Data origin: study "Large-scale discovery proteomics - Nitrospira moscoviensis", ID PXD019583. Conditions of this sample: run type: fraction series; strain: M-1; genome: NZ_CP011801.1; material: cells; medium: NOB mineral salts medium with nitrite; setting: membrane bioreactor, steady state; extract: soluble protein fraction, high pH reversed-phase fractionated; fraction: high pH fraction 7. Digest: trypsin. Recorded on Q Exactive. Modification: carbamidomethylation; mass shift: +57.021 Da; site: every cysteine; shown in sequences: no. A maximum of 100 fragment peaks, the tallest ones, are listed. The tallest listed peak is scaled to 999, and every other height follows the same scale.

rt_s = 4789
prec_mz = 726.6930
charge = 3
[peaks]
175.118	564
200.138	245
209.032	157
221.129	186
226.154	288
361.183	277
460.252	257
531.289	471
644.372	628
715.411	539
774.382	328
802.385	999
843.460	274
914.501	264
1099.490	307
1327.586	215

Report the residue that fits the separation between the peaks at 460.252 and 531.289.
Between the peaks lies a gap of 71.037, matching alanine (A), for which the residue mass is 71.037.

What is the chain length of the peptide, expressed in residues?
Residues: 19.

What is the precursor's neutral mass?
2177.057 Da, found by subtracting 1.00728 from the m/z and multiplying the difference by 3.

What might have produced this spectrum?
RWETTQPMSFAQALAVGER - very high, 99%

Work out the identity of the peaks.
[(802.385, "b6"), (644.372, "y6"), (175.118, "y1"), (715.411, "y7"), (531.289, "y5"), (1099.490, "b9-H2O"), (361.183, "y3"), (843.460, "y8"), (914.501, "y9"), (460.252, "y4")]